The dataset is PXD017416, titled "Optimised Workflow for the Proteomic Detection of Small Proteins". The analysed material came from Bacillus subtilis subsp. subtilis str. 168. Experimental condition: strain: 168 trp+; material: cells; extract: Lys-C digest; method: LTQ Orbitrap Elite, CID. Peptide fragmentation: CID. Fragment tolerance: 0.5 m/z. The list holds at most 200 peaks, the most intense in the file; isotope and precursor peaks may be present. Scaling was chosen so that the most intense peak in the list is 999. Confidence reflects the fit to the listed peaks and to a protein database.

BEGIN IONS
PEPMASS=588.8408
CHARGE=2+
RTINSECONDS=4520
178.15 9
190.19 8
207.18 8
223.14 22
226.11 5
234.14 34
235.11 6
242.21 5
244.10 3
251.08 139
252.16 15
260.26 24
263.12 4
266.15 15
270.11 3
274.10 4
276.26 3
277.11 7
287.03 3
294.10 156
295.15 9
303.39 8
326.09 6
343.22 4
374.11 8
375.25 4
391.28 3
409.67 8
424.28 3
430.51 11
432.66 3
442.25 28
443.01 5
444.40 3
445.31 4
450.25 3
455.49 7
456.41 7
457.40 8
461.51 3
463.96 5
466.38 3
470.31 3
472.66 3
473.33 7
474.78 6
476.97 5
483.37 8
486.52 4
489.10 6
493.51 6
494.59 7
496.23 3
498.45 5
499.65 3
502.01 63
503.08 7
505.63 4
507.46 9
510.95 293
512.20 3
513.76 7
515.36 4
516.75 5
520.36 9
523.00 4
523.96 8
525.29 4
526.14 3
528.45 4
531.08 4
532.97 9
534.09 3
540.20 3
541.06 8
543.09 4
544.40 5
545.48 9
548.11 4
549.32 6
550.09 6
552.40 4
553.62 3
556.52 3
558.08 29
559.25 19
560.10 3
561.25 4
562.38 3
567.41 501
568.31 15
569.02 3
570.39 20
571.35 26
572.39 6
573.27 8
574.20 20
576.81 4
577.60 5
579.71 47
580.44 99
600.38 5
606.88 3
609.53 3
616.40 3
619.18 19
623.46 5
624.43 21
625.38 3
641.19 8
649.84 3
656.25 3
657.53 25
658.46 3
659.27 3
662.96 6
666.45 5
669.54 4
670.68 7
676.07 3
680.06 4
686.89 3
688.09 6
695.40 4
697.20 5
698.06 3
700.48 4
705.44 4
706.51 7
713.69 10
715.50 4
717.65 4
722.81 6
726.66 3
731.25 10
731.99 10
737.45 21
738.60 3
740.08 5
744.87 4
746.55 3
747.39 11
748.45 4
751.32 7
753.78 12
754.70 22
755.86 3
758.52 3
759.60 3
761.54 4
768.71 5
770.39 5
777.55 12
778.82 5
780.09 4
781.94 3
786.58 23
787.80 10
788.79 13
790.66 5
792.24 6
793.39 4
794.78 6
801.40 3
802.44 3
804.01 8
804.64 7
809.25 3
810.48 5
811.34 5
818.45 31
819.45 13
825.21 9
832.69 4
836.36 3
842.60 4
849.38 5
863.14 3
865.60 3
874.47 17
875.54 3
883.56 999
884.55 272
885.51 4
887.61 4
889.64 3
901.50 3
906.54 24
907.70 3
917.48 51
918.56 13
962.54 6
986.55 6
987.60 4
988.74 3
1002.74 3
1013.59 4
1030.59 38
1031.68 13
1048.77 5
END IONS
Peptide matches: {"[Carbamyl]-LHPEVQAVLK": "85%", "something unlisted": "15%"}
Modifications: carbamylation on the N-terminus
Formula: C53H89N15O15
From protein: Large ribosomal subunit protein bL9 (rplI, P37437)
Location: 133-142
Residues the ladder does not order: V5-A7
Fragment assignments: 260.26 [y2], 294.10 [b2], 442.25 [y8++], 502.01 [y9-H2O++], 510.95 [y9++], 657.53 [y6], 658.46 [y6 13C], 786.58 [y7], 818.45 [b7], 819.45 [b7 13C], 883.56 [y8], 884.55 [y8 13C], 917.48 [b8], 918.56 [b8 13C], 1030.59 [b9], 1031.68 [b9 13C]